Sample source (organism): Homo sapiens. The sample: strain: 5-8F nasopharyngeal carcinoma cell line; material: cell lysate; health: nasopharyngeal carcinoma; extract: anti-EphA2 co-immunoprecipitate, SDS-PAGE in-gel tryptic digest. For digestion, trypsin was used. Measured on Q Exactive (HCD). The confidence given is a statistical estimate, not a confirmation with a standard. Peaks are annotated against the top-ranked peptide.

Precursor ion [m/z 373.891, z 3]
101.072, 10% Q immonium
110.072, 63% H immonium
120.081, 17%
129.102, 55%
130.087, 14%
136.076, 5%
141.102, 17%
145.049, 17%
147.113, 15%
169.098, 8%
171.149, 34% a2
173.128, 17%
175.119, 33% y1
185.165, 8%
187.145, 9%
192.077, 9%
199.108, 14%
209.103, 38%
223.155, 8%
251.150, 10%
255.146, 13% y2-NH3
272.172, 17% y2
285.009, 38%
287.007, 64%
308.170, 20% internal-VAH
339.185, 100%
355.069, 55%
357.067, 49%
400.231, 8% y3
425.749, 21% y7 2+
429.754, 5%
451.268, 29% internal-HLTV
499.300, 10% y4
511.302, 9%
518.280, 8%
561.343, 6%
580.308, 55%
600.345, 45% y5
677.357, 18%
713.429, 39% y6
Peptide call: VVAHLTVQPR (very high)
PTMs: none
Bonds covered: 7 of 9
Protein: Peroxidasin homolog (PXDN, Q92626)
Residues: 513-522
Organism: Homo sapiens
Observed mass: 1118.651 Da